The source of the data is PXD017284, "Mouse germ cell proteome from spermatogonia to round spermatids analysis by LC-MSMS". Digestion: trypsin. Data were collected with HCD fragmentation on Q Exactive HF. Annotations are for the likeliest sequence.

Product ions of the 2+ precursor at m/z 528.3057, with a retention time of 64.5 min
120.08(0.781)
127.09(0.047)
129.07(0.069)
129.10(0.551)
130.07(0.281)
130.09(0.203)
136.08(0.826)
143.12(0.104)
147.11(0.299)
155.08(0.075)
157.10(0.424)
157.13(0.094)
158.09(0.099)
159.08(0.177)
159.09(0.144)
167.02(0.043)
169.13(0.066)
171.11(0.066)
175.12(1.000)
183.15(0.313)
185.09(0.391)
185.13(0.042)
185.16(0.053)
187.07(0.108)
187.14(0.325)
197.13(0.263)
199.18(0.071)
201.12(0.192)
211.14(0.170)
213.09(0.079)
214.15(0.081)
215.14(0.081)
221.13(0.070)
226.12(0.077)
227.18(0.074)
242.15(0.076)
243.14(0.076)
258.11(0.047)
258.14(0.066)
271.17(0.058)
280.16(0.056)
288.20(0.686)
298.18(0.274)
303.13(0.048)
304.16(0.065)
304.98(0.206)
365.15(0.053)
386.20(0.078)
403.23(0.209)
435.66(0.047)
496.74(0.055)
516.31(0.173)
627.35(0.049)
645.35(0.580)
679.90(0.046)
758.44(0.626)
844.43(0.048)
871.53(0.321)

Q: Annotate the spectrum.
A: 175.12 y(1); 758.44 y(6); 645.35 y(5); 157.10 a(2); 185.09 b(2); 871.53 y(7); 298.18 b(3); 403.23 y(3); 516.31 y(4); 158.09 y(1)-17; 386.20 y(3)-17; 304.16 y(2); 280.16 b(3)-18; 627.35 y(5)-18

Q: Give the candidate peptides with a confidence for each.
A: SPLLEIVER (99%)

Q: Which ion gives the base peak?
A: Peak at m/z 175.12, assigned y(1): the last residue (R), charge 1+.